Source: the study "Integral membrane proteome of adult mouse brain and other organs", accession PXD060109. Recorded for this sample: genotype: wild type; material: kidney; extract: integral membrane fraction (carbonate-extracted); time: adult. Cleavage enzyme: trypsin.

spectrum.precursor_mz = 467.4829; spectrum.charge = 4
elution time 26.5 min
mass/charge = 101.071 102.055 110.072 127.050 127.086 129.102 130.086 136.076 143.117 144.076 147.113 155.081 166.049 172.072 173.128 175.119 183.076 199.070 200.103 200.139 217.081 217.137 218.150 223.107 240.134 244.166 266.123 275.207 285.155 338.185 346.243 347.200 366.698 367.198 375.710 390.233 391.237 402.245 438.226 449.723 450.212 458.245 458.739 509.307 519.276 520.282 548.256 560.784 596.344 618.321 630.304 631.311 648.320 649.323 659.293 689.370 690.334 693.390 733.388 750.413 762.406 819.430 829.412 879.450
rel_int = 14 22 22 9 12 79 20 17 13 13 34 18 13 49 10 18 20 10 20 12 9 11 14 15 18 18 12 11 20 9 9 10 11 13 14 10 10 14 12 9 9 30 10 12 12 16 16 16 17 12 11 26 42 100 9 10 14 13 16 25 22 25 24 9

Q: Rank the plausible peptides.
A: AQGPQHQPGSEGPSYAKK (0.99)

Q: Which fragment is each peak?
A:
129.102  y1-H2O+
147.113  y1+
750.413  y7+
110.072  imm. H
102.055  imm. E
183.076  b2-NH3+
200.103  b2+
130.086  y1-NH3+
136.076  imm. Y
596.344  y5+
733.388  y7-NH3+
560.784  y11++
375.710  y7++
101.071  imm. Q
367.198  y7-NH3++
693.390  y6+
509.307  y4+
275.207  y2+
347.200  y6++
346.243  y3+
879.450  y8+
449.723  y17++++
Probable second peptide in the scan: NGIEETAAK (2+), giving b2+ 172.072, y2+ 218.150, b3+ 285.155, y4+ 390.233, y5+ 519.276, y6+ 648.320